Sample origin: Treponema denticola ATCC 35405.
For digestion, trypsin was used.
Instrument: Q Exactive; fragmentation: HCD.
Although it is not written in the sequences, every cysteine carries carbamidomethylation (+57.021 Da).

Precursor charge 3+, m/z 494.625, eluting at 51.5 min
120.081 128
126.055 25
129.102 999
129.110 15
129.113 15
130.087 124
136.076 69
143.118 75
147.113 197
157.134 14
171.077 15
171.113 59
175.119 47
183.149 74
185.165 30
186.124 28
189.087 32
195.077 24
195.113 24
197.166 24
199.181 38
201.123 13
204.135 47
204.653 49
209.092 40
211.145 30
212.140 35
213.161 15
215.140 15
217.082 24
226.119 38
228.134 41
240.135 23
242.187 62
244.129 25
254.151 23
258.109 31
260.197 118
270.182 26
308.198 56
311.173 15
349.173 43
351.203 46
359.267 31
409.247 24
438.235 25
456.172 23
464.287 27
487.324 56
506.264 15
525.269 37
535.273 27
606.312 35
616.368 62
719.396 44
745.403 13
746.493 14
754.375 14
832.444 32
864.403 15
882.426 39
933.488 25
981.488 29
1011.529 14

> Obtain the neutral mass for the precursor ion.
M = (m/z − 1.00728) × 3 = 1480.853 Da.

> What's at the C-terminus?
K (lysine).

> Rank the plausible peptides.
IKPPLTSEEGAVLK
How sure: 0.99
Lower-ranked matches: none found

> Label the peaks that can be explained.
129.10 (y1-H2O); 130.09 (y1-NH3); 147.11 (y1); 228.13 (int. GAV); 242.19 (b2); 258.11 (int. EGA); 260.20 (y2); 308.20 (int. PPL); 359.27 (y3); 409.25 (int. PPLT); 487.32 (y5); 616.37 (y6); 745.40 (y7); 832.44 (y8); 933.49 (y9)
Another precursor seems to contribute: DKLIKEDLSSFGK/3 at m/z 493.94, with 204.14 (y2); 244.13 (b2); 351.20 (y3); 438.24 (y4); 525.27 (y5); 882.43 (y8)